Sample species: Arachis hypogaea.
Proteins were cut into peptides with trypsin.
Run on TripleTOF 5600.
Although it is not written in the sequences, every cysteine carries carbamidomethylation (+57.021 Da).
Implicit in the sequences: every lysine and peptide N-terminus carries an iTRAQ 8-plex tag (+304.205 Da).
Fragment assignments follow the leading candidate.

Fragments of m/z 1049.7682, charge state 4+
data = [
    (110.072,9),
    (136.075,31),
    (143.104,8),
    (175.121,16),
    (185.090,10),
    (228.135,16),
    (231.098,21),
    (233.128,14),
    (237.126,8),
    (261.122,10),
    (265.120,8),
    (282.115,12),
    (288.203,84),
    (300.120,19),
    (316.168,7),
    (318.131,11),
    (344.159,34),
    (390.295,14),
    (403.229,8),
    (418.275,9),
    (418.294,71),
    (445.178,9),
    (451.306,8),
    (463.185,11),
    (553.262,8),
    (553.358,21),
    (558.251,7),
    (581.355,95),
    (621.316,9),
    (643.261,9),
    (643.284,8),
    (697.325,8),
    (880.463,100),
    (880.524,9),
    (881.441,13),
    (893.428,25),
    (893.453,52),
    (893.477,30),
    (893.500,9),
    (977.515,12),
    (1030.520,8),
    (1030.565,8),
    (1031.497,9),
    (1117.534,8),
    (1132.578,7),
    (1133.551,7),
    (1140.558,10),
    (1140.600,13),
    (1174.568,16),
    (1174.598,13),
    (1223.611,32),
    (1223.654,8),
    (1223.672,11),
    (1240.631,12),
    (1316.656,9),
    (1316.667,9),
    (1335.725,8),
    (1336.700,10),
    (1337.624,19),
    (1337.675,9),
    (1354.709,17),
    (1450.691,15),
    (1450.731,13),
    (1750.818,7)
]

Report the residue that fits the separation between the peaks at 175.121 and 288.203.
Taking the difference yields 113.082, in agreement with leucine or isoleucine (L/I), residue mass 113.084.

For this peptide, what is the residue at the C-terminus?
R = arginine.

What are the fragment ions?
{"y_1+": 175.12, "y_2+": 288.20, "y_3+": 403.23, "y_5+": 697.33, "y_7+": 893.45, "y_8+": 1030.52, "y_9+": 1117.53, "y_10+": 1174.57, "y_11+": 1337.62, "y_12+": 1450.73, "y_15+": 1750.82, "b_1+": 418.29, "b_2+": 581.36, "b_5+": 880.46, "b_6+": 977.52, "b_7+": 1140.60, "b_9+": 1354.71, "b_8-H2O+": 1223.61, "b_9-H2O+": 1336.70, "a_1+": 390.30, "a_2+": 553.36, "int(PS)": 185.09, "int(IN)": 228.14, "int(YP-CO)": 233.13, "int(YT-CO)": 237.13, "int(YP)": 261.12, "int(YT)": 265.12, "int(GSH)": 282.12, "int(PSD)": 300.12, "int(TTD)": 318.13, "int(YGSH)": 445.18, "int(YPSD)": 463.19, "Imm-H": 110.07, "Imm-Y": 136.08}

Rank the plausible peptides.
{"LYPSDPYTLYTTDISAINLNADLYGSHPVYMDLR": "almost certain, 99%"}

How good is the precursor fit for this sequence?
The deviation from the calculated m/z of 1049.7764 is -7.9 ppm.

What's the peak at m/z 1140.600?
m/z 1140.600 corresponds to b_7+, i.e. the first 7 residues (LYPSDPY), charge 1+.